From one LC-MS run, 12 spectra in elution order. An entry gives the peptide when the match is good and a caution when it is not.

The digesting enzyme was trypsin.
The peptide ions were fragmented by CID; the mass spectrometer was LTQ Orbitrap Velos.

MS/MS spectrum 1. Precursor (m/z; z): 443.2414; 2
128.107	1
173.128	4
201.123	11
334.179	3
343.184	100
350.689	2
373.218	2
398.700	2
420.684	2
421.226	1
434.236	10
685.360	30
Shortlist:
* VTPTNPTR	55%
* something unlisted	45%
Neutral mass: 884.468 Da
Ions assigned:
128.107	1 "none"
173.128	4 "a2"
201.123	11 "b2"
334.179	3 "y6-H2O²⁺"
343.184	100 "y6²⁺"
350.689	2 "none"
373.218	2 "y3"
398.700	2 "none"
420.684	2 "none"
421.226	1 "none"
434.236	10 "precursor-H2O²⁺"
685.360	30 "y6"

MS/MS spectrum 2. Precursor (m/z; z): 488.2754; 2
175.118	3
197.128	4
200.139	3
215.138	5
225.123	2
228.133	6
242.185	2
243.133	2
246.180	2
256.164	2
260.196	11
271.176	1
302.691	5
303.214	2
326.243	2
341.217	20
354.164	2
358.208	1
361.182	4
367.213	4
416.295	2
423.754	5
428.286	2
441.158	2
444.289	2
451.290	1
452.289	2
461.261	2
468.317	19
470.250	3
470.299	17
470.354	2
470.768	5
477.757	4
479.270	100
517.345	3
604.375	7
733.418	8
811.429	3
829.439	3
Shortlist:
* EIESTIRK	99%
Neutral mass: 974.536 Da
Ions assigned:
175.118	3 "none"
197.128	4 "none"
200.139	3 "none"
215.138	5 "a2"
225.123	2 "b2-H2O"
228.133	6 "none"
242.185	2 "none"
243.133	2 "b2"
246.180	2 "none"
256.164	2 "none"
260.196	11 "none"
271.176	1 "none"
302.691	5 "y5²⁺"
303.214	2 "y2"
326.243	2 "none"
341.217	20 "none"
354.164	2 "b3-H2O"
358.208	1 "y6-H2O²⁺"
361.182	4 "none"
367.213	4 "y6²⁺"
416.295	2 "y3"
423.754	5 "y7²⁺"
428.286	2 "none"
441.158	2 "none"
444.289	2 "none"
451.290	1 "none"
452.289	2 "none"
461.261	2 "none"
468.317	19 "none"
470.250	3 "none"
470.299	17 "none"
470.354	2 "none"
470.768	5 "none"
477.757	4 "none"
479.270	100 "precursor-H2O²⁺"
517.345	3 "y4"
604.375	7 "y5"
733.418	8 "y6"
811.429	3 "b7-H2O"
829.439	3 "b7"

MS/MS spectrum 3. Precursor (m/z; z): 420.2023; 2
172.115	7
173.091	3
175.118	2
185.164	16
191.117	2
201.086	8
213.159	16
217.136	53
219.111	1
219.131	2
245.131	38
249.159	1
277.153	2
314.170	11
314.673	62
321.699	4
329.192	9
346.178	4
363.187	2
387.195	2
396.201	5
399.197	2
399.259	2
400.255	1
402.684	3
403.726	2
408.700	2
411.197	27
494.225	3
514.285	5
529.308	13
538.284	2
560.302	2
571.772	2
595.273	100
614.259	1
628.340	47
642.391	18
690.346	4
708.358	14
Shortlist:
* MITMSEK	50%
* something unlisted	50%
Neutral mass: 838.390 Da
Ions assigned:
172.115	7 "none"
173.091	3 "none"
175.118	2 "none"
185.164	16 "none"
191.117	2 "none"
201.086	8 "none"
213.159	16 "none"
217.136	53 "a2"
219.111	1 "none"
219.131	2 "none"
245.131	38 "b2"
249.159	1 "none"
277.153	2 "none"
314.170	11 "none"
314.673	62 "none"
321.699	4 "none"
329.192	9 "none"
346.178	4 "b3"
363.187	2 "y3"
387.195	2 "none"
396.201	5 "none"
399.197	2 "none"
399.259	2 "none"
400.255	1 "none"
402.684	3 "none"
403.726	2 "none"
408.700	2 "none"
411.197	27 "precursor-H2O²⁺"
494.225	3 "y4"
514.285	5 "none"
529.308	13 "none"
538.284	2 "none"
560.302	2 "none"
571.772	2 "none"
595.273	100 "y5"
614.259	1 "none"
628.340	47 "none"
642.391	18 "none"
690.346	4 "y6-H2O"
708.358	14 "y6"

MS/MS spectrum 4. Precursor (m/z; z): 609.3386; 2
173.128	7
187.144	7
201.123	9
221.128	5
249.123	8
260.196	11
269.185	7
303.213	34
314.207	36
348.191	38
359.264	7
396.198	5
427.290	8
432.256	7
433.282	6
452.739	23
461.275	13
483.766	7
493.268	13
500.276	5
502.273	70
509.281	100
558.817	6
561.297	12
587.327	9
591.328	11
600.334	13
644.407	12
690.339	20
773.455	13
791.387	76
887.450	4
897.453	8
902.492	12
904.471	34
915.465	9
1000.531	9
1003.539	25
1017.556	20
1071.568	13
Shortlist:
* SILITEEEKR	99%
Neutral mass: 1216.663 Da
Ions assigned:
173.128	7 "a2"
187.144	7 "none"
201.123	9 "b2"
221.128	5 "none"
249.123	8 "none"
260.196	11 "none"
269.185	7 "none"
303.213	34 "y2"
314.207	36 "b3"
348.191	38 "none"
359.264	7 "none"
396.198	5 "y6²⁺"
427.290	8 "b4"
432.256	7 "y3"
433.282	6 "none"
452.739	23 "y7²⁺"
461.275	13 "none"
483.766	7 "none"
493.268	13 "none"
500.276	5 "y8-H2O²⁺"
502.273	70 "none"
509.281	100 "y8²⁺"
558.817	6 "none"
561.297	12 "y4"
587.327	9 "none"
591.328	11 "none"
600.334	13 "precursor-H2O²⁺"
644.407	12 "none"
690.339	20 "y5"
773.455	13 "none"
791.387	76 "y6"
887.450	4 "y7-NH3"
897.453	8 "b8-H2O"
902.492	12 "none"
904.471	34 "y7"
915.465	9 "b8"
1000.531	9 "y8-NH3"
1003.539	25 "none"
1017.556	20 "y8"
1071.568	13 "none"

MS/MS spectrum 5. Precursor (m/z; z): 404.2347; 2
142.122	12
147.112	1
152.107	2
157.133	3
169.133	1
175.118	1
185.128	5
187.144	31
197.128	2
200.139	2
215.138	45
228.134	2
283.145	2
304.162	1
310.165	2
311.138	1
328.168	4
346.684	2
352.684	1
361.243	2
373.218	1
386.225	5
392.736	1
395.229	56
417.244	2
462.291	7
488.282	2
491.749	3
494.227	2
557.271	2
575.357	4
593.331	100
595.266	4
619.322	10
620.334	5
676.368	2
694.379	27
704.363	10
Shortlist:
* ITMTTLK	85%
* something unlisted	15%
Neutral mass: 806.455 Da
Ions assigned:
142.122	12 "none"
147.112	1 "y1"
152.107	2 "none"
157.133	3 "none"
169.133	1 "none"
175.118	1 "none"
185.128	5 "none"
187.144	31 "a2"
197.128	2 "b2-H2O"
200.139	2 "none"
215.138	45 "b2"
228.134	2 "none"
283.145	2 "none"
304.162	1 "none"
310.165	2 "none"
311.138	1 "none"
328.168	4 "b3-H2O"
346.684	2 "none"
352.684	1 "none"
361.243	2 "y3"
373.218	1 "none"
386.225	5 "none"
392.736	1 "none"
395.229	56 "precursor-H2O²⁺"
417.244	2 "none"
462.291	7 "y4"
488.282	2 "none"
491.749	3 "none"
494.227	2 "none"
557.271	2 "none"
575.357	4 "none"
593.331	100 "y5"
595.266	4 "none"
619.322	10 "none"
620.334	5 "none"
676.368	2 "y6-H2O"
694.379	27 "y6"
704.363	10 "none"

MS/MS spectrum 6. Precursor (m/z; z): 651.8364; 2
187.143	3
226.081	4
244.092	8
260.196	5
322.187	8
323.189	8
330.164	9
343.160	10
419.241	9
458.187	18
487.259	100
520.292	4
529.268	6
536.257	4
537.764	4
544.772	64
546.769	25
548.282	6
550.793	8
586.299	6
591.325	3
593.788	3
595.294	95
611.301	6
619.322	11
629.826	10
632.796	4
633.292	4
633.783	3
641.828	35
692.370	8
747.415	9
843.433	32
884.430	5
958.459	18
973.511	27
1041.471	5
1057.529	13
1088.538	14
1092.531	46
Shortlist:
* TIDPEKAEMLR	95%
Neutral mass: 1301.658 Da
Ions assigned:
187.143	3 "a2"
226.081	4 "none"
244.092	8 "none"
260.196	5 "none"
322.187	8 "none"
323.189	8 "none"
330.164	9 "b3"
343.160	10 "none"
419.241	9 "y3"
458.187	18 "none"
487.259	100 "y8²⁺"
520.292	4 "none"
529.268	6 "none"
536.257	4 "y9-NH3²⁺"
537.764	4 "none"
544.772	64 "y9²⁺"
546.769	25 "none"
548.282	6 "y4"
550.793	8 "none"
586.299	6 "none"
591.325	3 "none"
593.788	3 "none"
595.294	95 "none"
611.301	6 "none"
619.322	11 "y5"
629.826	10 "none"
632.796	4 "none"
633.292	4 "none"
633.783	3 "none"
641.828	35 "none"
692.370	8 "none"
747.415	9 "y6"
843.433	32 "none"
884.430	5 "b8"
958.459	18 "none"
973.511	27 "y8"
1041.471	5 "none"
1057.529	13 "none"
1088.538	14 "y9"
1092.531	46 "none"

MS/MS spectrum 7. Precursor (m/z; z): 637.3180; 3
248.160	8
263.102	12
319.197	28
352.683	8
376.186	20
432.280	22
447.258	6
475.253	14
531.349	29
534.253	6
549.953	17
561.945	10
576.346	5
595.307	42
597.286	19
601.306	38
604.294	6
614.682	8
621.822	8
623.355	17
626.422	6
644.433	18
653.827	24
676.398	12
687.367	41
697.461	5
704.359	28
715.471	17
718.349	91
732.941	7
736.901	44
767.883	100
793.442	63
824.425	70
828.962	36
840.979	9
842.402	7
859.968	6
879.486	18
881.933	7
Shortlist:
* FDIVEIPEEFKEEASK	90%
Neutral mass: 1908.932 Da
Ions assigned:
248.160	8 "none"
263.102	12 "b2"
319.197	28 "none"
352.683	8 "none"
376.186	20 "b3"
432.280	22 "none"
447.258	6 "a4"
475.253	14 "b4"
531.349	29 "none"
534.253	6 "int(EEFK)"
549.953	17 "y14³⁺"
561.945	10 "none"
576.346	5 "none"
595.307	42 "none"
597.286	19 "y10²⁺"
601.306	38 "none"
604.294	6 "b5"
614.682	8 "none"
621.822	8 "none"
623.355	17 "none"
626.422	6 "none"
644.433	18 "none"
653.827	24 "y11²⁺"
676.398	12 "none"
687.367	41 "none"
697.461	5 "none"
704.359	28 "none"
715.471	17 "none"
718.349	91 "y12²⁺"
732.941	7 "none"
736.901	44 "none"
767.883	100 "y13²⁺"
793.442	63 "none"
824.425	70 "y14²⁺"
828.962	36 "none"
840.979	9 "none"
842.402	7 "none"
859.968	6 "none"
879.486	18 "none"
881.933	7 "y15²⁺"

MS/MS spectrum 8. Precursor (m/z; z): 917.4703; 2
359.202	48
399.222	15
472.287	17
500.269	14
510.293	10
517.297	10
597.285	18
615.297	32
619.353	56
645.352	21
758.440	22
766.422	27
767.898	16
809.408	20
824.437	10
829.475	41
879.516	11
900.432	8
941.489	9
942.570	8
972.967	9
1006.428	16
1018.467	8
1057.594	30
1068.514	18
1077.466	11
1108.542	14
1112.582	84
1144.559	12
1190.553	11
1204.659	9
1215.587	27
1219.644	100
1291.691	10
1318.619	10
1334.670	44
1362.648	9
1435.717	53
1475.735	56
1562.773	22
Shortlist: no reliable match
Neutral mass: 1832.926 Da

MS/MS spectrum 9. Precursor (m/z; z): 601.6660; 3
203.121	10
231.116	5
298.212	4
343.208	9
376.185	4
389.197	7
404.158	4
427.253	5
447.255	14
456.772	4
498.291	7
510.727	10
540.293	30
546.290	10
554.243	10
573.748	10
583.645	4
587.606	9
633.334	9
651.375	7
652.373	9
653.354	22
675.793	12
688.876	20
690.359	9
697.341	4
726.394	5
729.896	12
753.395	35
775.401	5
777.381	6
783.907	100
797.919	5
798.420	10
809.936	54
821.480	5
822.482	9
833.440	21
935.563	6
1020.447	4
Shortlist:
* ALLEAGGDIEKAFEVLK	90%
Neutral mass: 1801.976 Da
Ions assigned:
203.121	10 "none"
231.116	5 "none"
298.212	4 "b3"
343.208	9 "none"
376.185	4 "int(FEV)"
389.197	7 "none"
404.158	4 "none"
427.253	5 "b4"
447.255	14 "none"
456.772	4 "none"
498.291	7 "b5"
510.727	10 "none"
540.293	30 "b11-H2O²⁺"
546.290	10 "none"
554.243	10 "none"
573.748	10 "none"
583.645	4 "none"
587.606	9 "none"
633.334	9 "none"
651.375	7 "none"
652.373	9 "none"
653.354	22 "y12²⁺"
675.793	12 "none"
688.876	20 "y13²⁺"
690.359	9 "none"
697.341	4 "none"
726.394	5 "none"
729.896	12 "none"
753.395	35 "y14²⁺"
775.401	5 "none"
777.381	6 "none"
783.907	100 "none"
797.919	5 "none"
798.420	10 "none"
809.936	54 "y15²⁺"
821.480	5 "none"
822.482	9 "none"
833.440	21 "none"
935.563	6 "none"
1020.447	4 "none"

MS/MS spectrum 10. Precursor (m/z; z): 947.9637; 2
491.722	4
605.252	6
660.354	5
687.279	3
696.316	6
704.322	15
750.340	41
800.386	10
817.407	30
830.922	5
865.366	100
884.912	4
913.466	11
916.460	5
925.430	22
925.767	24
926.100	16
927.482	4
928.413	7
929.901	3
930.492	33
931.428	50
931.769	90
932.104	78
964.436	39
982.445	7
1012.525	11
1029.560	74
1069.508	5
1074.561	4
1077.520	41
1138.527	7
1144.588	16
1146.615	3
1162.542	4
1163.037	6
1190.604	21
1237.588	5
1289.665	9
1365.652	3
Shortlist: unassigned
Neutral mass: 1893.913 Da

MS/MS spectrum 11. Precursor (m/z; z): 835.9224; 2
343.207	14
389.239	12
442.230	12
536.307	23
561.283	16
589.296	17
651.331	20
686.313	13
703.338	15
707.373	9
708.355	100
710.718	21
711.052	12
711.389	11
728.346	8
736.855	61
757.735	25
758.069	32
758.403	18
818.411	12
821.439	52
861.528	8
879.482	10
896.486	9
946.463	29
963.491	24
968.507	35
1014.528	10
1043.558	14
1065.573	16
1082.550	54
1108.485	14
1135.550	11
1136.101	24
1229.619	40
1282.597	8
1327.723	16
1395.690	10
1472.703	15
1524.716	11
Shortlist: unassigned
Neutral mass: 1669.830 Da

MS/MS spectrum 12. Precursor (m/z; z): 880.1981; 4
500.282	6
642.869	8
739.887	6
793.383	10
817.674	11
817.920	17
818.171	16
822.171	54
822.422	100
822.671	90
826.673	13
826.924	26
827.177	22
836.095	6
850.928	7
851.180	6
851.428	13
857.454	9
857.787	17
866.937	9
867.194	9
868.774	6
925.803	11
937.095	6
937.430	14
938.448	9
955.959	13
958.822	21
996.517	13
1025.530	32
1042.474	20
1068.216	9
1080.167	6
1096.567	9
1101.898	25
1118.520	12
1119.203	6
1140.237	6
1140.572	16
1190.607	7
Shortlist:
* VDTQSLVTALLHDTLEDTSLTPEEIESTFGKK	80%
* something unlisted	20%
Neutral mass: 3516.763 Da
Ions assigned:
500.282	6 "none"
642.869	8 "none"
739.887	6 "y13²⁺"
793.383	10 "none"
817.674	11 "none"
817.920	17 "none"
818.171	16 "none"
822.171	54 "none"
822.422	100 "none"
822.671	90 "none"
826.673	13 "y30⁴⁺"
826.924	26 "y30⁴⁺ iso1"
827.177	22 "y30⁴⁺ iso2"
836.095	6 "none"
850.928	7 "none"
851.180	6 "none"
851.428	13 "none"
857.454	9 "none"
857.787	17 "none"
866.937	9 "none"
867.194	9 "none"
868.774	6 "none"
925.803	11 "y25³⁺"
937.095	6 "none"
937.430	14 "none"
938.448	9 "none"
955.959	13 "y17²⁺"
958.822	21 "y26³⁺"
996.517	13 "y27³⁺"
1025.530	32 "y28³⁺"
1042.474	20 "none"
1068.216	9 "y29³⁺"
1080.167	6 "none"
1096.567	9 "none"
1101.898	25 "y30³⁺"
1118.520	12 "none"
1119.203	6 "none"
1140.237	6 "y31³⁺"
1140.572	16 "y31³⁺ iso1"
1190.607	7 "none"